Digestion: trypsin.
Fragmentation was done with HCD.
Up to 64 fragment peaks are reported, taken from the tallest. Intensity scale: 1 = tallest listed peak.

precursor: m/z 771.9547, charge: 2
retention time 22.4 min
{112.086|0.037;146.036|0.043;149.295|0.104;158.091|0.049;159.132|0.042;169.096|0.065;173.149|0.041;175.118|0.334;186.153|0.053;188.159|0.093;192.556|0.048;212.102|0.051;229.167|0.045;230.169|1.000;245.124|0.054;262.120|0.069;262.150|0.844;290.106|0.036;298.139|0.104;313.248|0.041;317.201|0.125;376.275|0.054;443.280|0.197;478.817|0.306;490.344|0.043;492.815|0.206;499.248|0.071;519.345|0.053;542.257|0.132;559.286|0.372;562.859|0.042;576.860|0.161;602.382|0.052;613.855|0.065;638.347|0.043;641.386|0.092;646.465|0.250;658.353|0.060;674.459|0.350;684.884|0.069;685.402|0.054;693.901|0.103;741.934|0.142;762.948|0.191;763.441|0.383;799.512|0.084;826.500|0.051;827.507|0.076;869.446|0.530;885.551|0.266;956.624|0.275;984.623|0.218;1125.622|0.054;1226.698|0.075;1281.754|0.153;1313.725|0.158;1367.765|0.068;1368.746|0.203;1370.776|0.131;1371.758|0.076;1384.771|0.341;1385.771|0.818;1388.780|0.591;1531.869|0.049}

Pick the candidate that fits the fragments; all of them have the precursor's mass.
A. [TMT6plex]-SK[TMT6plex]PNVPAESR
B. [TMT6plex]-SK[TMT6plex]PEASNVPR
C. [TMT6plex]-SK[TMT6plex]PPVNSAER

Answer: A, [TMT6plex]-SK[TMT6plex]PNVPAESR. The matched b and y ions number 15 for A, 6 for B and 6 for C.

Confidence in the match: almost certain
Marked peaks: 112.086 R-NH3 immonium, 158.091 y(1)-NH3, 169.096 int PA, 175.118 y(1), 212.102 int PN, 230.169 whole tag, 245.124 y(2)-NH3, 262.150 y(2), 298.139 int PAE, 317.201 b(1), 492.815 b(5) 2+, 542.257 y(5)-NH3, 559.286 y(5), 576.860 b(7) 2+, 613.855 y(9) 2+, 641.386 b(8) 2+, 646.465 a(2), 658.353 y(6), 674.459 b(2), 762.948 parent-H2O 2+, 763.441 parent-NH3 2+, 869.446 y(8), 885.551 b(4), 956.624 a(5), 984.623 b(5), 1226.698 y(9), 1281.754 b(8)